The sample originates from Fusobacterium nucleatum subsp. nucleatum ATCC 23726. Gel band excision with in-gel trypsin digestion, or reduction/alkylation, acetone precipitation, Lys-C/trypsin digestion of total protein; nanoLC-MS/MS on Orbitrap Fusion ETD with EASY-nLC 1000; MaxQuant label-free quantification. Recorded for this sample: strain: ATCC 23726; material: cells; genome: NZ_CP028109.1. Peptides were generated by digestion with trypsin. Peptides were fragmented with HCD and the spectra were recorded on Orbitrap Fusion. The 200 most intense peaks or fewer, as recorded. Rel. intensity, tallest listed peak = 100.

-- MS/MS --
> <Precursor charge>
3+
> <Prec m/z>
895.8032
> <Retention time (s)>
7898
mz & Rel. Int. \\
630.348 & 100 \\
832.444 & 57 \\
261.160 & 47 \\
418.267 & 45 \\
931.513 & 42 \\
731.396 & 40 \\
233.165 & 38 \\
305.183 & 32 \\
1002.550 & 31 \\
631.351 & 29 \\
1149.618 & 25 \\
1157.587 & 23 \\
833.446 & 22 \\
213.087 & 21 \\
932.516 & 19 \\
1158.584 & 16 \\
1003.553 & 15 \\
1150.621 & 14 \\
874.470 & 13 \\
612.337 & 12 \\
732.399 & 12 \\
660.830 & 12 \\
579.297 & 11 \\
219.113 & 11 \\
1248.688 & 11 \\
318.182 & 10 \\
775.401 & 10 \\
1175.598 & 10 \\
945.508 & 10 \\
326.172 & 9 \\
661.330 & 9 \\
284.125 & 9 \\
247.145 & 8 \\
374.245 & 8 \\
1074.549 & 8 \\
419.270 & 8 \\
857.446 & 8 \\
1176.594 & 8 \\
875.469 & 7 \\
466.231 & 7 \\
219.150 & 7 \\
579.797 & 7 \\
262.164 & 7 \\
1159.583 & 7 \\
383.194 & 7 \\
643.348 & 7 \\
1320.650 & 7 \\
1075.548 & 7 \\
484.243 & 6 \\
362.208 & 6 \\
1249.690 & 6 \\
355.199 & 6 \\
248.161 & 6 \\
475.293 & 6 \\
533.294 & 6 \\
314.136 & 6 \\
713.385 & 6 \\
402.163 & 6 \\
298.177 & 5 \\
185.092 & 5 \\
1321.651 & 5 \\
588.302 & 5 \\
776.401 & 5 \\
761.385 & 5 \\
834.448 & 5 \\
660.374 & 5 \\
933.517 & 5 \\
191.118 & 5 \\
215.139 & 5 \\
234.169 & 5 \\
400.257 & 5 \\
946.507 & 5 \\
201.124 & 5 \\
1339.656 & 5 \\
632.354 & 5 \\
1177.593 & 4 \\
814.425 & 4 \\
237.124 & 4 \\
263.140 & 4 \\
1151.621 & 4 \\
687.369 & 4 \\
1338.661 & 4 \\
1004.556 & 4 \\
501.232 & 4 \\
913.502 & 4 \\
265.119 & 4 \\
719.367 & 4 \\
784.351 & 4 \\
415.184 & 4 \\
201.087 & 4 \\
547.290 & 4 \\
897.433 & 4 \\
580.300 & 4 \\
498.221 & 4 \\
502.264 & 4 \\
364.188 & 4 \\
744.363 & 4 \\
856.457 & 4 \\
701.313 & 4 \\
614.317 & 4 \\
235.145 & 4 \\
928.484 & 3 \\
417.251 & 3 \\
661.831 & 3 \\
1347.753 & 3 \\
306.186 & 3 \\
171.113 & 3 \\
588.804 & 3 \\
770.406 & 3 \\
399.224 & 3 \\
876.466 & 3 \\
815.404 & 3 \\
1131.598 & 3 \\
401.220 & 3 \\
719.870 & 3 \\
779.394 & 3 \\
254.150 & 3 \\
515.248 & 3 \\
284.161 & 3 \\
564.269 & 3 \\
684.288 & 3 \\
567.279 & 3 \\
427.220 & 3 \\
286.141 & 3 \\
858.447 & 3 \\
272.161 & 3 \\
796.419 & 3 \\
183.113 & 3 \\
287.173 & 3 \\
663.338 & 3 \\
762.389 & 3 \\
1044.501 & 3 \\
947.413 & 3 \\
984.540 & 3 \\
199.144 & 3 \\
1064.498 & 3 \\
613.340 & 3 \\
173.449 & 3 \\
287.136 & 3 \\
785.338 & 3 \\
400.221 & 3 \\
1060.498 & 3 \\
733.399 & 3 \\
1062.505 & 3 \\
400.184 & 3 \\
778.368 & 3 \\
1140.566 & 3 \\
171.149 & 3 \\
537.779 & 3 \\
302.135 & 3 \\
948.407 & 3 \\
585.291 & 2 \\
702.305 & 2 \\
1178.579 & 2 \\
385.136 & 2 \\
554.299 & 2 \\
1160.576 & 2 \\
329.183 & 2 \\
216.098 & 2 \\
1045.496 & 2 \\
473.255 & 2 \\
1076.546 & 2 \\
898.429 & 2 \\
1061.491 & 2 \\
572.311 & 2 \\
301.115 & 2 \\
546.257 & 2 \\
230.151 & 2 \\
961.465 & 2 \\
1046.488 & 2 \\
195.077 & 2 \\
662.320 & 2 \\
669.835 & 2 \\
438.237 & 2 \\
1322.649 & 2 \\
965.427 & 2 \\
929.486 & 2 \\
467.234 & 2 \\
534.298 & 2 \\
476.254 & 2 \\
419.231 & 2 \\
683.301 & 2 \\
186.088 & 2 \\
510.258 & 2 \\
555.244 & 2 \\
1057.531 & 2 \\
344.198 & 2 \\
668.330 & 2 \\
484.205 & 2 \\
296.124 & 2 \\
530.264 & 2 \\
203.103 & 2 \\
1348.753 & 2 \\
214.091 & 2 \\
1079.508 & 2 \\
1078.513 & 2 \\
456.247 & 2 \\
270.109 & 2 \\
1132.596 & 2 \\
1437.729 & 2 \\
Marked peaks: {"171.113": "int(VA)", "171.149": "int(VV-CO)", "185.092": "int(PD-CO)", "186.088": "int(NA)", "191.118": "int(FA-CO)", "199.144": "int(VV)", "201.087": "int(AE)", "201.124": "y4-NH3^2", "203.103": "int(TT)", "213.087": "int(PD)", "214.091": "int(PD) 13C", "215.139": "int(IT)", "216.098": "int(TN)", "219.113": "int(FA)", "219.150": "int(VF-CO)", "230.151": "y2-H2O", "233.165": "a2", "234.169": "a2 13C", "235.145": "int(YV-CO)", "237.124": "int(TY-CO)", "247.145": "int(VF)", "248.161": "y2", "254.150": "int(AVT-H2O)", "261.160": "b2", "262.164": "b2 13C", "263.140": "int(YV)", "265.119": "int(TY)", "272.161": "int(AVT)", "284.125": "int(AET-H2O)", "286.141": "int(ADV)", "287.136": "int(TNA)", "287.173": "y3-H2O", "296.124": "int(TPD-H2O)", "301.115": "int(NAD)", "302.135": "int(AET)", "305.183": "y3", "306.186": "y3 13C", "314.136": "int(TPD)", "318.182": "int(VFA)", "326.172": "int(PDI)", "329.183": "int(ITN)", "344.198": "int(FIT-H2O)", "362.208": "int(FIT)", "364.188": "int(TYV)", "374.245": "b3", "383.194": "int(PDIG)", "399.224": "int(VTTP)", "400.184": "int(NADV)", "400.221": "int(ITNA)", "400.257": "y4-H2O", "402.163": "int(TNAD)", "415.184": "int(DVAE)", "417.251": "int(VVFA)", "418.267": "y4", "419.231": "int(FAVT)", "419.270": "y4 13C", "427.220": "int(TPDI)", "475.293": "b4", "476.254": "int(FITN)", "484.243": "int(PDIGT)", "533.294": "y5", "534.298": "y5 13C", "572.311": "b5-NH3", "612.337": "y6-H2O", "613.340": "y6-H2O 13C", "630.348": "y6", "631.351": "y6 13C", "632.354": "y6 13C2", "643.348": "b6-NH3", "660.374": "b6", "713.385": "y7-H2O", "731.396": "y7", "732.399": "y7 13C", "733.399": "y7 13C2", "775.401": "b7", "776.401": "b7 13C", "814.425": "y8-H2O", "832.444": "y8", "833.446": "y8 13C", "834.448": "y8 13C2", "856.457": "b8-H2O", "857.446": "b8-NH3", "858.447": "b8-NH3 13C", "874.470": "b8", "875.469": "b8 13C", "876.466": "b8 13C2", "913.502": "y9-H2O", "928.484": "b9-NH3", "929.486": "b9-NH3 13C", "931.513": "y9", "932.516": "y9 13C", "933.517": "y9 13C2", "945.508": "b9", "946.507": "b9 13C", "984.540": "y10-H2O", "1002.550": "y10", "1003.553": "y10 13C", "1004.556": "y10 13C2", "1057.531": "b10-NH3", "1074.549": "b10", "1075.548": "b10 13C", "1076.546": "b10 13C2", "1131.598": "y11-H2O", "1132.596": "y11-H2O 13C", "1149.618": "y11", "1150.621": "y11 13C", "1151.621": "y11 13C2", "1157.587": "b11-H2O", "1158.584": "b11-H2O 13C", "1159.583": "b11-H2O 13C2", "1160.576": "b11-H2O 13C3", "1175.598": "b11", "1176.594": "b11 13C", "1177.593": "b11 13C2", "1248.688": "y12", "1249.690": "y12 13C", "1320.650": "b12-H2O", "1321.651": "b12-H2O 13C", "1322.649": "b12-H2O 13C2", "1338.661": "b12", "1339.656": "b12 13C", "1347.753": "y13", "1348.753": "y13 13C", "1437.729": "b13"}
Interpretation: IFITNADVAETYVVFAVTTPDIGTK
Assignment confidence: 0.99
Alternatives: none
Formula: C124H193N27O39 | Bond coverage: 21 of 24 | Protein: Rubredoxin (bcd, D5RDA0) | Protein positions: 155-179 | Precursor neutral mass: 2684.388 Da | Residues the ladder does not order: I1-F2, N5-A6, T24-K25